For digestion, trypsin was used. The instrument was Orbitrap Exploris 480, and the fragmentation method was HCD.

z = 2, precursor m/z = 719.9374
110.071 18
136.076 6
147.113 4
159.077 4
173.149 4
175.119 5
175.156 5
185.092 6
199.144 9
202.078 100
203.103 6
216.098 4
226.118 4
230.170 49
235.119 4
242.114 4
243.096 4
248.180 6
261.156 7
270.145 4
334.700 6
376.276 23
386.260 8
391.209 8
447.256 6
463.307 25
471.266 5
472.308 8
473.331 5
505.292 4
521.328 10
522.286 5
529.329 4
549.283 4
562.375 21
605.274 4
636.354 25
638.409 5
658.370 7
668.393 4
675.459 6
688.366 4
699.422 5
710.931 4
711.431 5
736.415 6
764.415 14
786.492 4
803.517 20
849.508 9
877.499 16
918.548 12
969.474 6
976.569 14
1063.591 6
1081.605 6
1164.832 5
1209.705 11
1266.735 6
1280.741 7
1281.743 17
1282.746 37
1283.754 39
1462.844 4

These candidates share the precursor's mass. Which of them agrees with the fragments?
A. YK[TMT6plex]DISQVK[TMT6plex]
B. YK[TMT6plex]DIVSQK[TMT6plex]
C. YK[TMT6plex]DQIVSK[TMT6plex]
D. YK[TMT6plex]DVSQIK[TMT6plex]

Chosen: C (YK[TMT6plex]DQIVSK[TMT6plex]). Matching the b and y ions to the spectrum gives 7 for A, 7 for B, 13 for C and 7 for D.

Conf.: high
Matched peaks:
  136.076 immonium Y
  230.170 whole tag
  376.276 y1
  463.307 y2
  521.328 b2
  562.375 y3
  636.354 b3
  638.409 y7++
  675.459 y4
  710.931 prec-H2O++
  711.431 prec-NH3++
  736.415 a4
  764.415 b4
  786.492 y5-NH3
  803.517 y5
  849.508 a5
  877.499 b5
  918.548 y6
  976.569 b6
  1063.591 b7